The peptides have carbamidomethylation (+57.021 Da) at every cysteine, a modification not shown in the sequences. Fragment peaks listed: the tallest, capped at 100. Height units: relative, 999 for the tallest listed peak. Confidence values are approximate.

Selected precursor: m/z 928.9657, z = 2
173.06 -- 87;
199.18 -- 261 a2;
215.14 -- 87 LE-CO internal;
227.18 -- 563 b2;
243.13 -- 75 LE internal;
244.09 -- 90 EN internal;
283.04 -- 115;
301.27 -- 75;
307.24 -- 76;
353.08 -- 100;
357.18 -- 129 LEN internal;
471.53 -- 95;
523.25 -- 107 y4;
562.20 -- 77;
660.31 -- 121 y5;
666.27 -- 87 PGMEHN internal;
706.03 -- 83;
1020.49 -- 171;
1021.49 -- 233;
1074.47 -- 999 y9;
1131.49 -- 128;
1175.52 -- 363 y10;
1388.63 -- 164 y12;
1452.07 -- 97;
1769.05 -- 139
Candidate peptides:
1. ILLENVTPGMEHNFDK, probable
Chemical formula: C82H129N21O26S | Calculated monoisotopic mass: 1855.9138 Da | Intensity explained: 67% | Bond coverage: 6 of 15 | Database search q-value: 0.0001 | Source protein: Metalloendopeptidase (LOC115586110, A0A671XG76) | Protein positions: 180-195 | Protein's organism: Sparus aurata

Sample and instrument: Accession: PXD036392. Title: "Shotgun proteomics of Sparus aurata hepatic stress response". Organism of origin: Sparus aurata. Sample conditions: material: liver; trial: net handling; time: 45 days. The peptides result from digestion with trypsin. Measurements were performed with Q Exactive as the instrument.